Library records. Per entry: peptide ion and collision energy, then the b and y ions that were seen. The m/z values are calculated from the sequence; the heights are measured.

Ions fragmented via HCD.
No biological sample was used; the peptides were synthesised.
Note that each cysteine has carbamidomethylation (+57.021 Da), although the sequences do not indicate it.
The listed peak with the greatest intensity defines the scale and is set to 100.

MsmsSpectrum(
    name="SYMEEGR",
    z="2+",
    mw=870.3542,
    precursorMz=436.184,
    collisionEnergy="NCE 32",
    mz_values=np.array([175.12, 232.14, 251.10, 311.14, 361.18, 382.14, 392.67, 490.23, 621.27, 784.33]),
    intensity_values=np.array([4, 14, 16, 2, 16, 1, 1, 35, 100, 3]),
    ann=["y1", "y2", "b2", "y5++", "y3", "b3", "y6++", "y4", "y5", "y6"]
)

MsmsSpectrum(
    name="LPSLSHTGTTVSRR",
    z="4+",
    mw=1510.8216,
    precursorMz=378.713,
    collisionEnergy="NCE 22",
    mz_values=np.array([175.12, 211.14, 293.17, 298.18, 318.18, 338.85, 367.86, 388.72, 405.56, 434.57, 439.25, 466.92, 507.78, 551.29, 607.83, 651.35]),
    intensity_values=np.array([2, 3, 1, 1, 1, 1, 3, 4, 4, 28, 7, 100, 4, 17, 12, 17]),
    ann=["y1", "b2", "y8+++", "b3", "b6++", "y9+++", "y10+++", "y7++", "y11+++", "y12+++", "y8++", "y13+++", "y9++", "y10++", "y11++", "y12++"]
)

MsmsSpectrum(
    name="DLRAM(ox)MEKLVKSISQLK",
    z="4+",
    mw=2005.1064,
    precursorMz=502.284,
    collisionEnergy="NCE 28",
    mz_values=np.array([147.11, 229.12, 260.20, 294.69, 302.15, 338.21, 381.92, 385.22, 402.25, 432.19, 444.58, 473.59, 475.29, 508.33, 511.28, 541.31, 552.78, 572.38, 588.37, 593.34, 602.31, 620.67, 631.03, 636.90, 666.36, 675.40, 702.42, 709.88, 734.33, 863.38, 873.97]),
    intensity_values=np.array([21, 11, 6, 7, 13, 35, 7, 4, 5, 4, 12, 13, 100, 17, 18, 6, 15, 29, 18, 37, 47, 12, 6, 15, 80, 55, 13, 9, 7, 10, 7]),
    ann=["y1", "b2", "y2", "y5++", "b5++", "y6++", "y10+++", "b3", "y7++", "b7++", "b11+++", "b12+++", "y4", "y9++", "b13+++", "y14+++", "b9++", "y10++", "y5", "y15+++", "b10++", "b16+++", "y16+++", "y11++", "b11++", "y6", "y12++", "b12++", "b6", "b7", "b15++"]
)

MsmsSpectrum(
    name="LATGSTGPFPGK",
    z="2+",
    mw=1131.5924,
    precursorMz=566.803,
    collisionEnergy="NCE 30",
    mz_values=np.array([147.11, 185.13, 204.13, 286.18, 301.19, 352.19, 474.74, 510.26, 545.31, 602.33, 685.35, 703.38, 790.41, 847.43, 948.48, 1019.52]),
    intensity_values=np.array([31, 66, 14, 15, 100, 3, 14, 5, 17, 26, 10, 28, 18, 40, 81, 19]),
    ann=["y1", "b2", "y2", "b3", "y3", "y7++", "y10++", "y11++", "y5", "y6", "b8", "y7", "y8", "y9", "y10", "y11"]
)

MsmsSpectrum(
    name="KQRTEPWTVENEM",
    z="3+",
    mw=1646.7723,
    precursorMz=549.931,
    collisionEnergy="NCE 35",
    mz_values=np.array([150.06, 279.10, 322.18, 370.71, 393.14, 413.26, 463.75, 514.27, 563.80, 628.33, 643.35, 685.35, 740.40, 749.87, 926.48, 1027.53, 1126.60, 1255.64]),
    intensity_values=np.array([100, 3, 4, 5, 5, 2, 17, 52, 41, 33, 21, 22, 3, 7, 8, 5, 3, 2]),
    ann=["y1", "y2", "b5++", "b6++", "y3", "b3", "b7++", "b8++", "b9++", "b10++", "b5", "b11++", "b6", "b12++", "b7", "b8", "b9", "b10"]
)